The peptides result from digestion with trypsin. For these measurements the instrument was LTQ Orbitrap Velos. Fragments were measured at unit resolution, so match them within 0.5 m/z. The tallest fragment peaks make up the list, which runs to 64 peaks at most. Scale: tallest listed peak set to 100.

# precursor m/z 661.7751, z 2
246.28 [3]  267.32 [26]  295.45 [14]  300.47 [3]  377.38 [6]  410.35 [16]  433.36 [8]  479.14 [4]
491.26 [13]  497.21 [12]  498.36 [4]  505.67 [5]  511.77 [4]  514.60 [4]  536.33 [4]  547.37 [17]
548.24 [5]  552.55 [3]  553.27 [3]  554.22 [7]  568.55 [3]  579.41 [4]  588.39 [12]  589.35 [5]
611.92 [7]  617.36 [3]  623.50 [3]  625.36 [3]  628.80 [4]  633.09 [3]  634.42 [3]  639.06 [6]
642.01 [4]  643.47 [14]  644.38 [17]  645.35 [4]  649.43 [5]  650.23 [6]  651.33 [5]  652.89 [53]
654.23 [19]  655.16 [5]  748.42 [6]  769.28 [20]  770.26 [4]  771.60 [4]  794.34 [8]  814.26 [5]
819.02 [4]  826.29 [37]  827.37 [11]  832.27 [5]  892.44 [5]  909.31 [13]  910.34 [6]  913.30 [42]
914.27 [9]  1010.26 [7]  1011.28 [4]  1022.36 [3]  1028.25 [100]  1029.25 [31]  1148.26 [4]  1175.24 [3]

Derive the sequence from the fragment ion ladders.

The precursor m/z of 661.7751 at charge 2+ translates to a neutral mass of 1321.536 Da.

Beginning at water plus a proton (19.018), read the y ions from the C-terminus:
y2 246.28: +227.26 = a gap consistent with A + R, or K/Q + V, or L/I + N
y4 491.26: +244.98 = a gap consistent with M + N
y5 654.23: +162.97 = Y
y6 769.28: +115.05 = D
y7 826.29: +57.01 = G
y8 913.30: +87.01 = S
y9 1028.25: +114.95 = D
The last y ion falls 294.29 short of MH+, which corresponds to a gap consistent with F + F, or F + M(+15.99), or M + Y, or M(+15.99) + M(+15.99)

Reading from the N-terminal end, the b series starts at a proton (1.007):
b 410.35: +409.34 = a stretch of undetermined residues
b 497.21: +86.86 = S
b 554.22: +57.01 = G
b 832.27: +278.05 = a gap consistent with C(+45.99) + E, or D + Y, or F + M, or M + M(+15.99)
b 1148.26: +315.99 = a stretch of undetermined residues
What remains between the final b ion and the whole peptide (MH+, less water)? 156.27 = R

The complement of y 246.28 lies 70.99 from b 1148.26: A

Partial sequence: (294.29 Da)DSGDY(244.98 Da)AR.

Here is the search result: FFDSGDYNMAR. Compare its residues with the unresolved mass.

FF weighs 294.137, for the gap of 294.29.
NM weighs 245.083, for the gap of 244.98.
Peptide mass: 1321.540 Da (calculated).

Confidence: 99%
Explained peaks:
- 246.28: y2
- 491.26: y4
- 654.23: y5
- 769.28: y6
- 826.29: y7
- 913.30: y8
- 1028.25: y9
- 588.39: y10++
- 410.35: b3
- 497.21: b4
- 554.22: b5
- 832.27: b7
- 1148.26: b10
- 479.14: b4-H2O
- 536.33: b5-H2O
- 814.26: b7-H2O
- 267.32: a2
- 652.89: precursor-H2O++
- 498.36: b4 iso1
- 655.16: y5 iso1
- 770.26: y6 iso1
- 827.37: y7 iso1
- 914.27: y8 iso1
- 1029.25: y9 iso1